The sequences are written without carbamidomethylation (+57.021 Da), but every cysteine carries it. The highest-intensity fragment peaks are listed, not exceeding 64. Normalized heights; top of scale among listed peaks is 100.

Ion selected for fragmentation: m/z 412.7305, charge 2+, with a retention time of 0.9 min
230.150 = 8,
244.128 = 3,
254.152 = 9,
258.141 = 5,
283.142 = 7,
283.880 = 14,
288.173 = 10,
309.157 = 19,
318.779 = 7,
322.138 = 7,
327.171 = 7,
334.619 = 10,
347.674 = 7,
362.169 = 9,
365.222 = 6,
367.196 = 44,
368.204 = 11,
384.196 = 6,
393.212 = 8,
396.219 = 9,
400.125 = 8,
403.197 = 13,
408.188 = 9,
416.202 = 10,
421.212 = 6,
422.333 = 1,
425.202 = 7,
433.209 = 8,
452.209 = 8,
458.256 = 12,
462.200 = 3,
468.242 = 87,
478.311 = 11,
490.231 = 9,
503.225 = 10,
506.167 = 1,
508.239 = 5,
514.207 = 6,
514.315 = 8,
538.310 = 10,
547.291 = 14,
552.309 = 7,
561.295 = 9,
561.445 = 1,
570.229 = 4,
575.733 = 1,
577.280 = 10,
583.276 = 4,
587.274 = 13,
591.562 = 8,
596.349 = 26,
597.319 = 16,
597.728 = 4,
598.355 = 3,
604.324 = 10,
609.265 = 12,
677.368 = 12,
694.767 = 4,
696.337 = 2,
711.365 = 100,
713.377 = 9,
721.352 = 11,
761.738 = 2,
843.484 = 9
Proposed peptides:
#1 LDKTYGK [0.95]
Modifications: none; Formula: C37H61N9O12; Monoisotopic mass: 823.4440 Da; Explained intensity: 37%; Neutral mass: 823.446 Da; Stretches of unproven order: D2-K3, Y5-K7
Fragment ions:
322.138 internal TYG
347.674 y6-NH3++
367.196 y3
393.212 internal KTY
458.256 b4
468.242 y4
508.239 internal DKTY
711.365 y6

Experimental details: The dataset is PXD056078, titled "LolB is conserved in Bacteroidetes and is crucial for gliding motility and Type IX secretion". Sample from Flavobacterium johnsoniae. Enzyme used for proteolysis: trypsin. Recorded on timsTOF Pro.